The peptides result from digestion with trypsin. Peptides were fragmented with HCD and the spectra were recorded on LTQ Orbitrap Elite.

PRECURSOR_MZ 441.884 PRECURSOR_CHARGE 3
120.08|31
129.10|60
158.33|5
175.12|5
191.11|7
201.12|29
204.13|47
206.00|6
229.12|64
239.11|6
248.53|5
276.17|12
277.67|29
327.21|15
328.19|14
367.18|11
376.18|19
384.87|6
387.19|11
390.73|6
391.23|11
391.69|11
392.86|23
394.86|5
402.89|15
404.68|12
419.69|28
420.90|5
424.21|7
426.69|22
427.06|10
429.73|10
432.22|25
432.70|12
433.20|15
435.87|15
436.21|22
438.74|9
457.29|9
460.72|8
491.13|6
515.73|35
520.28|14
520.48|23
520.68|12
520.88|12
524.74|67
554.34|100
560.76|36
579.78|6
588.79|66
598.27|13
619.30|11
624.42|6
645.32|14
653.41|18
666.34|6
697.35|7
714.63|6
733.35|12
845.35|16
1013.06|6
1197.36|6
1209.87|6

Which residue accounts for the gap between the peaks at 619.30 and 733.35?
The two peaks differ by 114.05; this matches asparagine (N), residue mass 114.04.

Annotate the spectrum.
mz,ion
524.74,y9^2
588.79,y10^2
129.10,y1-H2O
204.13,y2
560.76,b9^2
515.73,y9-H2O^2
120.08,Imm-F
392.86,y10^3
436.21,prec-NH3^3
376.18,y4
435.87,prec-H2O^3
733.35,y7
276.17,b2
367.18,y7^2
619.30,y6
579.78,y10-H2O^2

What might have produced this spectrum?
1. FKEWNDKGDGK (0.98)